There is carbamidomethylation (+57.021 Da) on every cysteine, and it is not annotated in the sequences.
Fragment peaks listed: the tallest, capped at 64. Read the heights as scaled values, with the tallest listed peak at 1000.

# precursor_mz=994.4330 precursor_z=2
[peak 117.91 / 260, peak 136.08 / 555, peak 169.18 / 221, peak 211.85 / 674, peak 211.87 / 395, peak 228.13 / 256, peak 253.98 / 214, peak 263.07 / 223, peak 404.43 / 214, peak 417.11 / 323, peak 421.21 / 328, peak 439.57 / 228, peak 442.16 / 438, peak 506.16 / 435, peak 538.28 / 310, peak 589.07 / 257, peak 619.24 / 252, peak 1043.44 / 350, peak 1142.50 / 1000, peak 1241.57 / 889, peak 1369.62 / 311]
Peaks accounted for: imm(Y) 136.08 | int QV 228.13 | int DM[+15.9949] 263.07 | b4-H2O 417.11 | y3-H2O 421.21 | b5-CH4SO 442.16 | b5 506.16 | y4 538.28 | b6 619.24 | y8 1043.44 | y9 1142.50 | y10 1241.57 | y11 1369.62
Best hit: GDM[+15.9949]DALQVVECTDVEYK
P(correct): 0.90
Modifications: oxidation on M3 | Theoretical neutral mass: 1986.8551 Da | Precursor mass error: -1.8 ppm | Intensity explained: 70% | Bond coverage: 6 of 16 | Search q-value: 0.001 | From protein: Peptidase, M20D family (CD630_10860, Q18AU1) | Protein's organism: Clostridioides difficile | Measured neutral mass: 1986.851 Da | Residues whose order the peaks leave open: G1-A5, E10-D13, V14-K17

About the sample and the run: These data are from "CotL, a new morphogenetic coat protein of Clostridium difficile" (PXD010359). Sampled organism(s): Clostridioides difficile 630. The sample: strain: 630; material: spores; extract: total spore proteins, urea 8 M. Digestion of the proteins employed trypsin. Precursors were fragmented using HCD; instrument: Q Exactive HF.